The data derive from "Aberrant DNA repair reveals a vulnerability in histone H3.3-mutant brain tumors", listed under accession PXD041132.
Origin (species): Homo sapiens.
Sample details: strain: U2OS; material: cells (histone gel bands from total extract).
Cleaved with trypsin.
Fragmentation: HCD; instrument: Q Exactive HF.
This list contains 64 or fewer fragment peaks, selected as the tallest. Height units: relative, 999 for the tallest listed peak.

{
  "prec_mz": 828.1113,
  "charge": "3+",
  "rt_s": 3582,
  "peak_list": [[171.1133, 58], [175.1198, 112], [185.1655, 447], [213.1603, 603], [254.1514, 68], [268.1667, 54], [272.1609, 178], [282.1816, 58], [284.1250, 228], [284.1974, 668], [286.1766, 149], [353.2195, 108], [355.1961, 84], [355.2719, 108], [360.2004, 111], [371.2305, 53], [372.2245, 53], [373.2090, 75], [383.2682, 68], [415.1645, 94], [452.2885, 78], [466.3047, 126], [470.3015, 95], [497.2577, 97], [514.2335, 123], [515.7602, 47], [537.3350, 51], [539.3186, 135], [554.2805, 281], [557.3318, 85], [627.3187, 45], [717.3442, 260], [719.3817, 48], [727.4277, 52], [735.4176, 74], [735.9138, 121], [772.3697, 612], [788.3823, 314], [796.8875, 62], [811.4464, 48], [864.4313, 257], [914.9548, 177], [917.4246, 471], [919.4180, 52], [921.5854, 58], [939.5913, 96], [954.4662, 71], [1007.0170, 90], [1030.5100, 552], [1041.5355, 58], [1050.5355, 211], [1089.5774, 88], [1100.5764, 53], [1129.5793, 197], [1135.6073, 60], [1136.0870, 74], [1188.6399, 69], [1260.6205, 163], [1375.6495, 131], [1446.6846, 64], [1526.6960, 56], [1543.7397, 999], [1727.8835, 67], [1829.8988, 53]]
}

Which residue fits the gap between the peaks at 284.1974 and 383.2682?
Subtraction gives 99.0708, which matches the residue mass of valine (V) (99.0684).

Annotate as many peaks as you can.
1543.7397: y14
284.1974: b3
772.3697: y14(2+)
213.1603: b2
1030.5100: y9
917.4246: y8
185.1655: a2
788.3823: y7
554.2805: y5
717.3442: y6
864.4313: y15(2+)
284.1250: internal-PAD
1050.5355: y18(2+)
1129.5793: y10
272.1609: internal-SK[Propionyl]
914.9548: y16(2+)
1260.6205: y11
286.1766: internal-K[Propionyl]T
1375.6495: y12
514.2335: internal-PADMV
175.1198: y1
360.2004: y3
353.2195: internal-K[Propionyl]PA
355.2719: a4
497.2577: y4
939.5913: b8
470.3015: b5
415.1645: internal-PADM
1007.0170: y17(2+)
557.3318: internal-SK[Propionyl]TK[Propionyl]
355.1961: internal-SK[Propionyl]T-18
452.2885: b5-18
373.2090: internal-SK[Propionyl]T
383.2682: b4
254.1514: internal-SK[Propionyl]-18
1446.6846: y13
171.1133: internal-VA
921.5854: b8-18
1041.5355: y18-18(2+)
282.1816: internal-K[Propionyl]P
268.1667: internal-K[Propionyl]T-18
371.2305: internal-VSK[Propionyl]
515.7602: y9(2+)
627.3187: internal-PADMVI

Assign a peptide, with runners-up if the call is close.
LVAVSK[Propionyl]TK[Propionyl]PADMVIEAYGHGQR, 0.90

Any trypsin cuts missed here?
Zero.

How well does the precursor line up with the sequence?
The expected m/z is 828.1089, making the error +2.9 ppm.

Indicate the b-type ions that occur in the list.
b2, b3, b4, b5 and b8.

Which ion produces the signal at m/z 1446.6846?
m/z 1446.6846 is y13: the last 13 residues (ADMVIEAYGHGQR), charge 1+.